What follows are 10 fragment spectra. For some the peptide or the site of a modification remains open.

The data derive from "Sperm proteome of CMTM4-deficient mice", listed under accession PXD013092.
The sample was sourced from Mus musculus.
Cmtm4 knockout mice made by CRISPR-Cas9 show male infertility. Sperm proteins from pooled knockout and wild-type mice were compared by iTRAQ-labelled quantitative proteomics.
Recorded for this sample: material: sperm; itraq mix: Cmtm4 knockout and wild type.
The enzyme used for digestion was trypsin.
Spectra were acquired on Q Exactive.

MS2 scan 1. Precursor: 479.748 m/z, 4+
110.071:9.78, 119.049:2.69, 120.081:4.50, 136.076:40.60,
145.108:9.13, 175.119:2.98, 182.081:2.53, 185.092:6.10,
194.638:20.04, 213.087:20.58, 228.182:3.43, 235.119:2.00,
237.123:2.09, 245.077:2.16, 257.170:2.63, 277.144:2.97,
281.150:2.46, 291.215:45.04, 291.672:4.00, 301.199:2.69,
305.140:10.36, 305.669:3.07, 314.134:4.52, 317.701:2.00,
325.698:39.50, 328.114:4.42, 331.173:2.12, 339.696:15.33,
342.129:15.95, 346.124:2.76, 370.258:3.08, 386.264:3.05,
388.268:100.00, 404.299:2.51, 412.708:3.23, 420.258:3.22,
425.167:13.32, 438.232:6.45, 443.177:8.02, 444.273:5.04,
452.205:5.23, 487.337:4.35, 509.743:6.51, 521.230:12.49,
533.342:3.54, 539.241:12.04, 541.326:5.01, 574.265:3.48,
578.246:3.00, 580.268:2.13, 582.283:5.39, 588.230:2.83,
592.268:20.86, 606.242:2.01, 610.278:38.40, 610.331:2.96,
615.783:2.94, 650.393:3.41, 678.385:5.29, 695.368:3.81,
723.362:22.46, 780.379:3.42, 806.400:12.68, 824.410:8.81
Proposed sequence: (+144.10)-C(+57.02)FSALTPDETYVPK(+144.10) 99%
Modifications: an iTRAQ 4-plex tag on the N-terminus, carbamidomethylation on C1 and an iTRAQ 4-plex tag on K14 | Molecular formula: C81[13C]6H134N18[15N]2O26S | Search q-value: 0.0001 | Taxon: Bos taurus | Order not shown by the fragments: P7-Y11
Peak assignments:
- y2, 388.268
- y1, 291.215
- imm Y, 136.076
- b4, 610.278
- b5, 723.362
- b4-H2O, 592.268
- int. PD, 213.087
- y2++, 194.638
- int. PDE, 342.129
- b6-H2O, 806.400
- b3-H2O, 521.230
- b3, 539.241
- b1, 305.140
- cleaved tag, 145.108
- b6, 824.410
- int. TPDE, 443.177
- int. PD-CO, 185.092
- a4, 582.283
- b2, 452.205
- int. TPD, 314.134
- imm F, 120.081
- int. DET-H2O, 328.114
- y3, 487.337
- a5, 695.368
- y2-H2O, 370.258
- a1, 277.144
- int. DET, 346.124
- int. DE, 245.077
- int. PDETY, 606.242

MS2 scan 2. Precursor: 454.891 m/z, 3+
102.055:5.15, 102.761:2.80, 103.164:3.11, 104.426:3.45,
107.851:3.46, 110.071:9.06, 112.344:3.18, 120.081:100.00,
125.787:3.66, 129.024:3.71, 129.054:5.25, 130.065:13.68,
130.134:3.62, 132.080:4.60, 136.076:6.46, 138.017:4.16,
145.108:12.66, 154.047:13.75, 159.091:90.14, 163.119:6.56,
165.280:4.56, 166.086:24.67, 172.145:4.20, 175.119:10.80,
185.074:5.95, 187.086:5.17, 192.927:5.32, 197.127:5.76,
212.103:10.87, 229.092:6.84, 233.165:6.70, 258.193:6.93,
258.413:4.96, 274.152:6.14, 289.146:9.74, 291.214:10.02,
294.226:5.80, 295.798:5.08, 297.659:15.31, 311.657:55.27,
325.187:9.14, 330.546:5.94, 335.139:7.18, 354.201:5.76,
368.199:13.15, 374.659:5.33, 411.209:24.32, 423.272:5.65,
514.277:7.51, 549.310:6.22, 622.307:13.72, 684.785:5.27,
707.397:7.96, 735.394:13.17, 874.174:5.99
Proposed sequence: (+144.10)-EHPNLFEWF 95%
Modifications: an iTRAQ 4-plex tag on the N-terminus | Molecular formula: C64[13C]3H87N14[15N]O16 | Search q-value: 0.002 | Taxon: Mus musculus | Order not shown by the fragments: P3-N4, F6-W8
Peak assignments:
- imm F, 120.081
- imm W, 159.091
- b4++, 311.657
- y1, 166.086
- b2, 411.209
- b4, 622.307
- b5, 735.394
- b5++, 368.199
- cleaved tag, 145.108
- int. PN, 212.103
- int. PNL, 325.187
- imm H, 110.071
- a5, 707.397
- b1, 274.152
- imm E, 102.055

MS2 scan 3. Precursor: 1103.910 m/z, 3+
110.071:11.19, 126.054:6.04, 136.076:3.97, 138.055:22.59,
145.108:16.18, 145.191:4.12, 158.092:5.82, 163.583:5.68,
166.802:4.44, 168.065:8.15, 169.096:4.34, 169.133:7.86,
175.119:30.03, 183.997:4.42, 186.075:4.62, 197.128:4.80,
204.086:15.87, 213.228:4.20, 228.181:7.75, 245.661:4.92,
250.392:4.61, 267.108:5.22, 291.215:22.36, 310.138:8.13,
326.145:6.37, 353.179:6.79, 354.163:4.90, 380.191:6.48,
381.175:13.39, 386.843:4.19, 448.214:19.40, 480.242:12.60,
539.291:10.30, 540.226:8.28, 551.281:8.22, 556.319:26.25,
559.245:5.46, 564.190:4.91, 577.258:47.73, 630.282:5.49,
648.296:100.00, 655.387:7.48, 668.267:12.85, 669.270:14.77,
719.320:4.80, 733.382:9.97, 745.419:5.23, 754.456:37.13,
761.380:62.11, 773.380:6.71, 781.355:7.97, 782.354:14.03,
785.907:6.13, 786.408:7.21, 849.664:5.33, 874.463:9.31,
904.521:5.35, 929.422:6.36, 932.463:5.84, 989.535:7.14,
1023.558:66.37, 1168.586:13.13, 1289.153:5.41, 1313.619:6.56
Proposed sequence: (+144.10)-SSEEALIVPPDAVAVDC(+57.02)K(+144.10)DPGDVVPVGQR with an M+2 precursor 90%
Modifications: an iTRAQ 4-plex tag on the N-terminus, carbamidomethylation on C17 and an iTRAQ 4-plex tag on K18 | Molecular formula: C137[13C]6H235N37[15N]2O48S | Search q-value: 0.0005 | Taxon: Mus musculus | Order not shown by the fragments: S1-E3, V8-D16, C17-D19, P20-D22, P25-Q28
Peak assignments:
- b5, 648.296
- y10, 1023.558
- b6, 761.380
- b4, 577.258
- y7, 754.456
- y1, 175.119
- y5, 556.319
- b3, 448.214
- cleaved tag, 145.108
- int. PPDA, 381.175
- int. PPDAV, 480.242
- y5-NH3, 539.291
- a6, 733.382
- b7, 874.463
- int. PPDAVA, 551.281
- int. PPD, 310.138
- int. VP-CO, 169.133
- y6, 655.387
- y13++ iso1, 786.408
- y13++, 785.907
- y1-NH3, 158.092
- b5-H2O, 630.282
- b4-H2O, 559.245
- int. VP, 197.128

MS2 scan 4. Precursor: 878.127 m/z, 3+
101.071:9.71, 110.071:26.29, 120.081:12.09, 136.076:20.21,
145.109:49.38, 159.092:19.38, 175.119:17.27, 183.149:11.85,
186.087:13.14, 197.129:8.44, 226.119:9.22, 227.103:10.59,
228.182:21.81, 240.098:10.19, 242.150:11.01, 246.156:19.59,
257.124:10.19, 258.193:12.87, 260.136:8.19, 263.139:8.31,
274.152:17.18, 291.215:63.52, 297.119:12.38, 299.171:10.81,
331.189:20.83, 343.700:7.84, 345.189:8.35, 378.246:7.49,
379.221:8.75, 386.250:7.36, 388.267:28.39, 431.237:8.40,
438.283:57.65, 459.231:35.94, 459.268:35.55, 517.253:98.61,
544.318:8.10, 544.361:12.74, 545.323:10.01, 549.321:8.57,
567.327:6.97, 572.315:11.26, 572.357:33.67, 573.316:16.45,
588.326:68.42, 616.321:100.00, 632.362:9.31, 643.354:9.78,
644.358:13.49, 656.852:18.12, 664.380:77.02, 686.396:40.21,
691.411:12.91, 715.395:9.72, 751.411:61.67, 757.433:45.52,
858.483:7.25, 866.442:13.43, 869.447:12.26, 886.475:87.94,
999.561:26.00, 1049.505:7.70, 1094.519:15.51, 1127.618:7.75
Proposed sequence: (+144.10)-ISNINAEIQQGLLGGNN(+0.98)SPEFK(+144.10) 98%
Modifications: an iTRAQ 4-plex tag on the N-terminus, deamidation on N17 and an iTRAQ 4-plex tag on K22 | Molecular formula: C109[13C]6H186N30[15N]2O38 | Taxon: Mus musculus | Order not shown by the fragments: S2-N3, Q10-L13, G14-N16
Peak assignments:
- b7, 886.475
- y4, 664.380
- y1, 291.215
- y5, 751.411
- y2, 438.283
- cleaved tag, 145.109
- b6, 757.433
- b5, 686.396
- b3, 459.268
- b4, 572.357
- b8, 999.561
- y9, 1094.519
- y6, 866.442
- int. NA, 186.087
- b1, 258.193
- a4, 544.361
- b7-NH3, 869.447
- imm F, 120.081
- int. IQ, 242.150
- int. INA, 299.171
- int. PE, 227.103
- int. QQ, 257.124
- imm Q, 101.071
- y3-H2O, 549.321
- b9, 1127.618
- a7, 858.483
- y3, 567.327

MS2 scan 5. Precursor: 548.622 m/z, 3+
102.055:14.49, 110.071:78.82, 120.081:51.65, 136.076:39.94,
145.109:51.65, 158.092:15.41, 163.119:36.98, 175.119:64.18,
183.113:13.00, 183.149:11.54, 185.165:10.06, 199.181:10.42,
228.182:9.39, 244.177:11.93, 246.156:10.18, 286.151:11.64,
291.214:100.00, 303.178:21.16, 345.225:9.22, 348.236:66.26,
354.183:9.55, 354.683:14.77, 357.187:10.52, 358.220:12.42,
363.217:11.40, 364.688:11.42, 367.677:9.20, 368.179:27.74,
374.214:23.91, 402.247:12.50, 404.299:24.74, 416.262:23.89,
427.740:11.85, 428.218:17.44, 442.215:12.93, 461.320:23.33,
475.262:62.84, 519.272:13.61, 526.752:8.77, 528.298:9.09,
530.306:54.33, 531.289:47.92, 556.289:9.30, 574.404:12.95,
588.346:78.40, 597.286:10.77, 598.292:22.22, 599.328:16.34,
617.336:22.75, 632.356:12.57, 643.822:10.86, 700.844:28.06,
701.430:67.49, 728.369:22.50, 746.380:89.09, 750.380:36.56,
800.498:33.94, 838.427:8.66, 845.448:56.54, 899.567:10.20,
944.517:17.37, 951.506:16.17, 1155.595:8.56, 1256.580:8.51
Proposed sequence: (+144.10)-VNMTAEEEGLLK(+144.10), carrying a sodium ion in place of a proton (+21.982 Da) at an undetermined site 40%
Peak assignments:
- y1, 291.214
- cleaved tag, 145.109
- y11++, 700.844
- y2, 404.299
- imm E, 102.055
- y4, 574.404
- b2, 358.220
- b1, 244.177
- y6++, 427.740
- y5++, 363.217
- y10++, 643.822
- y9, 1155.595

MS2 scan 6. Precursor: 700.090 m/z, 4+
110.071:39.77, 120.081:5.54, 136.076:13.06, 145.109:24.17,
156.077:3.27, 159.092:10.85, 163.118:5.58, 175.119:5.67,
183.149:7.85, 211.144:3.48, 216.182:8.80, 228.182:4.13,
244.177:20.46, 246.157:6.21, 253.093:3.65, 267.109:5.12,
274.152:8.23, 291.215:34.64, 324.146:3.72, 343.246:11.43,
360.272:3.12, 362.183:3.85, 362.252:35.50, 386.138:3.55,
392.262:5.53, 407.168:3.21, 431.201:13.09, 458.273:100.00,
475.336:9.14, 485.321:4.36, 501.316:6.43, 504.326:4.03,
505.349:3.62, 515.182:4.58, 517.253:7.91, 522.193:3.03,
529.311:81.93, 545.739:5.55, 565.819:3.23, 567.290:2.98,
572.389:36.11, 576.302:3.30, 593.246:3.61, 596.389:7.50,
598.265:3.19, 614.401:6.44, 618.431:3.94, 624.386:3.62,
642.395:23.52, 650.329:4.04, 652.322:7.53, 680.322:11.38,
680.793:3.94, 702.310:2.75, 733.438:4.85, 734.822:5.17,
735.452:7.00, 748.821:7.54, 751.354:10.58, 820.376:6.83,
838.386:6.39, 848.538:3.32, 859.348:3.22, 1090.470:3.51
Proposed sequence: (+144.10)-EWGYASHN(+0.98)GPDHWHELYPIAK(+144.10) with an M+1 precursor 90%
Modifications: an iTRAQ 4-plex tag on the N-terminus, deamidation on N8 and an iTRAQ 4-plex tag on K21 | Molecular formula: C125[13C]6H178N32[15N]2O35 | Taxon: Mus musculus | Order not shown by the fragments: W2-G3, H7-N8, G9-H12, W13-E15
Peak assignments:
- imm H, 110.071
- y4, 572.389
- y2, 362.252
- y1, 291.215
- cleaved tag, 145.109
- imm Y, 136.076
- b4, 680.322
- imm W, 159.092
- b5, 751.354
- y3, 475.336
- b1, 274.152
- b3, 517.253
- b12++, 748.821
- a4, 652.322
- y5, 735.452
- b6-H2O, 820.376
- b6, 838.386
- a1, 246.157
- b8++, 545.739
- b8, 1090.470
- y6, 848.538
- int. HN(+0.98)GP, 407.168

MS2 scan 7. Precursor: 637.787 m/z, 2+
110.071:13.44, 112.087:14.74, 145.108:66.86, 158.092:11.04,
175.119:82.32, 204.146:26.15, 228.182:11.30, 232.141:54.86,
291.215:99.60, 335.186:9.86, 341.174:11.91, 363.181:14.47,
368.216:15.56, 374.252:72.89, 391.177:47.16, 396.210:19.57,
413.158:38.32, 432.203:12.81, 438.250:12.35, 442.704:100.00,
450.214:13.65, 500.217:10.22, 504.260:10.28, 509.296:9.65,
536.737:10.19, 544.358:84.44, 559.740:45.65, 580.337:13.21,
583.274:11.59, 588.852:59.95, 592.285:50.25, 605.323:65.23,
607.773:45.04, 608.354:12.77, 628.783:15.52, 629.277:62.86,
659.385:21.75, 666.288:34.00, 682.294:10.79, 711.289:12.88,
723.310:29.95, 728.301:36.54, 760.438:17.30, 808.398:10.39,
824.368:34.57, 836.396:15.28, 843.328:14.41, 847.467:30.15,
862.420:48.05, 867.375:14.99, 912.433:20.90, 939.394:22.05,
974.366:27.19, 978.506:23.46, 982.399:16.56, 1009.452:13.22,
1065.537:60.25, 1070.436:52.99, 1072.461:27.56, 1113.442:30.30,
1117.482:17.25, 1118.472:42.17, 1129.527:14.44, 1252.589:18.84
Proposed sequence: (+144.10)-MDIQAGSAC(+57.02)R, carrying a sodium ion in place of a proton (+21.982 Da) at an undetermined site 40%
Peak assignments:
- y1, 175.119
- cleaved tag, 145.108
- prec-NH3++, 629.277
- y8, 862.420
- b2, 413.158
- y9-NH3, 982.399
- prec-H2O++, 628.783
- imm R-NH3, 112.087
- y1-NH3, 158.092
- y9++, 500.217

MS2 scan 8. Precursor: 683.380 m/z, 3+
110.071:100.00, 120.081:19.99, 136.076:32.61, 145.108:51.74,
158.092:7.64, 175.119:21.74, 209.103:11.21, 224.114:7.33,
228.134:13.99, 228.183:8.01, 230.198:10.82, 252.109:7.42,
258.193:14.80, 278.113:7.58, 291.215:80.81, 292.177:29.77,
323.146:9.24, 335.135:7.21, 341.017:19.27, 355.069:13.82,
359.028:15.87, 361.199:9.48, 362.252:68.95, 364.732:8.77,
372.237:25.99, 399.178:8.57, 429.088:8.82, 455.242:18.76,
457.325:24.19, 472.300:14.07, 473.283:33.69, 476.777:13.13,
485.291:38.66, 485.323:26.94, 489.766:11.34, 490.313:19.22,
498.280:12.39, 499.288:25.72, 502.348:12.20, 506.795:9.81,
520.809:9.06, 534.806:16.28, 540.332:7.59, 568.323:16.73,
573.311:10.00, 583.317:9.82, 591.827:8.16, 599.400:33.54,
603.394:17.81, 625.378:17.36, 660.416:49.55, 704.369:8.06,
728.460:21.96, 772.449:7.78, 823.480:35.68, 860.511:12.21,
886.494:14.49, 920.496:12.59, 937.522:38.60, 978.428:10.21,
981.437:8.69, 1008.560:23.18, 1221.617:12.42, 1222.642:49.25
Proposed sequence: (+144.10)-LNLRFN(+0.98)HANYGLQAK(+144.10) 85%; else (+144.10)-LN(+0.98)LRFNHANYGLQAK(+144.10) 5%
Modifications: an iTRAQ 4-plex tag on the N-terminus, deamidation on N6 and an iTRAQ 4-plex tag on K15 | Molecular formula: C87[13C]6H146N26[15N]2O24 | Taxon: Mus musculus | Order not shown by the fragments: R4-N6
Peak assignments (top candidate):
- imm H, 110.071
- y1, 291.215
- y2, 362.252
- cleaved tag, 145.108
- y5, 660.416
- y7, 937.522
- y6, 823.480
- y3-NH3, 473.283
- imm Y, 136.076
- b3, 485.323
- b2, 372.237
- a3, 457.325
- y8, 1008.560
- imm F, 120.081
- y3, 490.313
- y4, 603.394
- b1, 258.193
- b6-NH3, 886.494
- y3-H2O, 472.300
- int. NL, 228.134
- y7-NH3, 920.496
- int. HA, 209.103
- a1, 230.198
- y9++, 573.311
- int. HAN, 323.146
- int. NY, 278.113
- int. NYG, 335.135

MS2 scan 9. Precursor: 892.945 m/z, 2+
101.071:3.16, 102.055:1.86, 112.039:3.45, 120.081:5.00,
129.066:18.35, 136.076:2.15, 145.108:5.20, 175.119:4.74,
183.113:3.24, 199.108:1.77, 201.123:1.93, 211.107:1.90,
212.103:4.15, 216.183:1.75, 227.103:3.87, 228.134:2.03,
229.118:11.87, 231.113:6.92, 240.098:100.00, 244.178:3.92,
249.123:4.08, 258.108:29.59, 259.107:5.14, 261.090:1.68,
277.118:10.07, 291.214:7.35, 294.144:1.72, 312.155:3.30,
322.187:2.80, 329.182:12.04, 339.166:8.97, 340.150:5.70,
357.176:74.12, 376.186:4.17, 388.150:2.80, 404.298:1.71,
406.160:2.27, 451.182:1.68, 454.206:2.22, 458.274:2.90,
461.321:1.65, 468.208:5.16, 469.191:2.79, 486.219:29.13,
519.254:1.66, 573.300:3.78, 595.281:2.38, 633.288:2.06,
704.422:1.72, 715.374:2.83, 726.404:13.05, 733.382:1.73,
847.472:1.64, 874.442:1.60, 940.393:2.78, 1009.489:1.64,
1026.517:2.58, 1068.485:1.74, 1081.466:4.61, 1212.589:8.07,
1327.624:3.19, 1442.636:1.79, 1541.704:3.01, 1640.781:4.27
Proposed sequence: (+144.10)-VVDDWANDGWGLK(+144.10) with a sodium ion in place of a proton (+21.982 Da); the site is not settled 40%
Peak assignments:
- y9, 1212.589
- y1, 291.214
- cleaved tag, 145.108
- b8, 1081.466
- b1, 244.178
- b4, 573.300
- y10, 1327.624
- y12, 1541.704
- b3, 458.274
- y8, 1026.517
- y11, 1442.636
- a1, 216.183
- y5, 704.422
- y2, 404.298
- y3, 461.321
- y8-NH3, 1009.489

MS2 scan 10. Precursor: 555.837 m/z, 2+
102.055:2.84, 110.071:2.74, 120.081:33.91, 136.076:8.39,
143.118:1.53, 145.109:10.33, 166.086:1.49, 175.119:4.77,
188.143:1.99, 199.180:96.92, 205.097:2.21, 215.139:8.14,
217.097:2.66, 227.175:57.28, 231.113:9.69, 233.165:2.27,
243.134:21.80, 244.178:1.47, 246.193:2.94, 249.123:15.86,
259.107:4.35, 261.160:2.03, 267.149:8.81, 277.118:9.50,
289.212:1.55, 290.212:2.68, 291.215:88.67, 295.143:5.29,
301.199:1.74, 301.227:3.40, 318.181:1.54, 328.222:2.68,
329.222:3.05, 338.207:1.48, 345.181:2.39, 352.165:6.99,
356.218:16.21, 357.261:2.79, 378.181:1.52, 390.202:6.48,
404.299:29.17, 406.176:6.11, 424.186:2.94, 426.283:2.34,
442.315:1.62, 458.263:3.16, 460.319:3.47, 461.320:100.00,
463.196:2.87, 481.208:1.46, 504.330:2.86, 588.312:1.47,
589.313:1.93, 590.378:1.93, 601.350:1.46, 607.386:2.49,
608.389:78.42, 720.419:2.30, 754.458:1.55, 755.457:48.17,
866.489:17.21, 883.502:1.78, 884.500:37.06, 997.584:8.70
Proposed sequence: ILEFFGLK(+144.10) 99%
Modifications: an iTRAQ 4-plex tag on K8 | Molecular formula: C53[13C]3H87N10[15N]O12 | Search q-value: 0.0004 | Taxon: Mus musculus | Order not shown by the fragments: none
Peak assignments:
- y3, 461.320
- a2, 199.180
- y1, 291.215
- y4, 608.389
- b2, 227.175
- y5, 755.457
- y6, 884.500
- imm F, 120.081
- y2, 404.299
- int. LE, 243.134
- y6-H2O, 866.489
- b3, 356.218
- int. EF-CO, 249.123
- cleaved tag, 145.109
- int. EF, 277.118
- int. FF-CO, 267.149
- y7, 997.584
- int. LE-CO, 215.139
- int. FFG, 352.165
- int. LEF, 390.202
- int. EFF-H2O, 406.176
- int. FF, 295.143
- int. EF-H2O, 259.107
- int. EFF, 424.186
- imm E, 102.055
- a3, 328.222
- int. FG, 205.097
- y4-H2O, 590.378
- int. FGL, 318.181
- b3-H2O, 338.207
- int. EFFG, 481.208